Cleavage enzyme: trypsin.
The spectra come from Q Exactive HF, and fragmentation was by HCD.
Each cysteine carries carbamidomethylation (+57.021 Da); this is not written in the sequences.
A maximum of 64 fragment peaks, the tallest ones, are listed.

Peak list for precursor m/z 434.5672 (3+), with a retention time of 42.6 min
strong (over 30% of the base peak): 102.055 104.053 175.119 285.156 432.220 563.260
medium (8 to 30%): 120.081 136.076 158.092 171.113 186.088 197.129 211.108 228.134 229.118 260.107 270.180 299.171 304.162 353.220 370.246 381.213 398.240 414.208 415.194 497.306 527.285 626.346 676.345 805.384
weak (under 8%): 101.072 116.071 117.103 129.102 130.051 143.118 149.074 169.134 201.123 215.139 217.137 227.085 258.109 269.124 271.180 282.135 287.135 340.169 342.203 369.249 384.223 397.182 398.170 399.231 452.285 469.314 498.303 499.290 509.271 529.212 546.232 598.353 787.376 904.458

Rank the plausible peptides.
VQGLVEIMQER 0.99

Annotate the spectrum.
Imm-Q: 101.072
Imm-E: 102.055
Imm-M: 104.053
int(GL-CO): 143.118
y1-NH3+: 158.092
int(GL): 171.113
y1+: 175.119
int(QG): 186.088
int(VE-CO): 201.123
b2-NH3+: 211.108
b2+: 228.134
int(VE): 229.118
int(QE): 258.109
int(MQ): 260.107
int(GLV): 270.180
y4++: 282.135
b3+: 285.156
y2-NH3+: 287.135
int(QGL): 299.171
y2+: 304.162
int(LVE): 342.203
a4+: 370.246
b4-NH3+: 381.213
b4+: 398.240
y3-H2O+: 414.208
y3-NH3+: 415.194
y3+: 432.220
a5+: 469.314
b5+: 497.306
y8++: 509.271
y4-NH3+: 546.232
y4+: 563.260
a6+: 598.353
b6+: 626.346
y5+: 676.345
y6-H2O+: 787.376
y6+: 805.384
y7+: 904.458